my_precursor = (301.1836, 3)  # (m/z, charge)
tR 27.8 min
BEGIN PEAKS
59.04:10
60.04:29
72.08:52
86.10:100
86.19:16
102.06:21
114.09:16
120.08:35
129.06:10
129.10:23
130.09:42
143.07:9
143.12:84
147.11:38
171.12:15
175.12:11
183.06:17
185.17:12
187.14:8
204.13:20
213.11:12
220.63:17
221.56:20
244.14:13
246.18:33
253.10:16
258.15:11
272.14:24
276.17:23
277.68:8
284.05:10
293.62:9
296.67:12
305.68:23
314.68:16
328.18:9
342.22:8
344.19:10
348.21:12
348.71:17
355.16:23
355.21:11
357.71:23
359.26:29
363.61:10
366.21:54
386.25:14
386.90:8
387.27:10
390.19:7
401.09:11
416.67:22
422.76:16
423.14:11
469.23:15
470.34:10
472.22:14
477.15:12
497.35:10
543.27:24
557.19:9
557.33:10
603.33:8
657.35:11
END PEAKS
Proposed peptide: GLKEDLVK
Probability: 98%
Chemical formula: C40H72N10O13 | Mass error: +1.0 ppm | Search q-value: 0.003 | Neutral mass: 900.529 Da | Residues whose order the peaks leave open: E4-D5
Labelled peaks: 72.08 immonium V, 86.10 immonium L/I, 129.10 y1-H2O+, 130.09 y1-NH3+, 143.12 a2+, 147.11 y1+, 246.18 y2+, 272.14 b5++, 357.71 y6-NH3++, 359.26 y3+, 366.21 y6++, 422.76 y7++, 543.27 b5+, 603.33 y5+

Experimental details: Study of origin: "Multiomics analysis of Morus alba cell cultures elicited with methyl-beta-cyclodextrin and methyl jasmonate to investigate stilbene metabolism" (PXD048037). Sample origin: Morus alba. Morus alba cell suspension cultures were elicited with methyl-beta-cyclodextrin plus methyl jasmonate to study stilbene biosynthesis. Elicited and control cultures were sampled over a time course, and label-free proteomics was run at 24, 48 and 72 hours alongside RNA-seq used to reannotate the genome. Experimental condition: material: suspension culture cells; extract: total protein, phenol extraction, tryptic digest. Digestion: trypsin. The peptide ions were fragmented by CID; the mass spectrometer was 6550 iFunnel Q-TOF LC/MS.